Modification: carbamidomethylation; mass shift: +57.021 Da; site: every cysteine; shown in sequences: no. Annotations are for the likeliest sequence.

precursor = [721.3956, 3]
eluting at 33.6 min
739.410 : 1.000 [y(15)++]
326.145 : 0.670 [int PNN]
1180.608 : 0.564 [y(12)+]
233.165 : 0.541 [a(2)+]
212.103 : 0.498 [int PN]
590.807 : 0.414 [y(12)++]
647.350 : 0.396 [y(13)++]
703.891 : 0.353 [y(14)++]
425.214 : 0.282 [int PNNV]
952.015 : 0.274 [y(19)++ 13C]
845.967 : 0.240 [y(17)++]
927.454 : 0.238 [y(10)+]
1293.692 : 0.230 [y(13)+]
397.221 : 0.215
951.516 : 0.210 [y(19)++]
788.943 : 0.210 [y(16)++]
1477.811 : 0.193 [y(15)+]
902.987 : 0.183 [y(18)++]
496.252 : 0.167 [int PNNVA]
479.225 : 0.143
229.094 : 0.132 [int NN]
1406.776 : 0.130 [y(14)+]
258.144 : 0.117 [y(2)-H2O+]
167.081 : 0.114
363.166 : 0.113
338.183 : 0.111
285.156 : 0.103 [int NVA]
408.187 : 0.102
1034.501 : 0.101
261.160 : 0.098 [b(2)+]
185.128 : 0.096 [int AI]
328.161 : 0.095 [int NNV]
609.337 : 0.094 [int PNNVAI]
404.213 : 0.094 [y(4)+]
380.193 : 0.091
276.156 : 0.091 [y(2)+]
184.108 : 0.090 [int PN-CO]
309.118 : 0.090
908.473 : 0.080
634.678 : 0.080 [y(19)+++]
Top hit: FLPNNVAILPRPPGSGQGAEK 99%
Mods: none; Calculated mass: 2161.1644 Da; Cleavages seen: 11 of 20; Neutral mass: 2161.165 Da; Order not shown by the fragments: F1-L2, P10-R11, P12-Q17, G18-A19, E20-K21

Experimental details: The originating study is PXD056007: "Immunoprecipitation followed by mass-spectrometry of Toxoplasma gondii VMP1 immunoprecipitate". Organism: Toxoplasma gondii RH. Protease for the digest: trypsin. MS instrument: Q Exactive HF | fragmentation: HCD.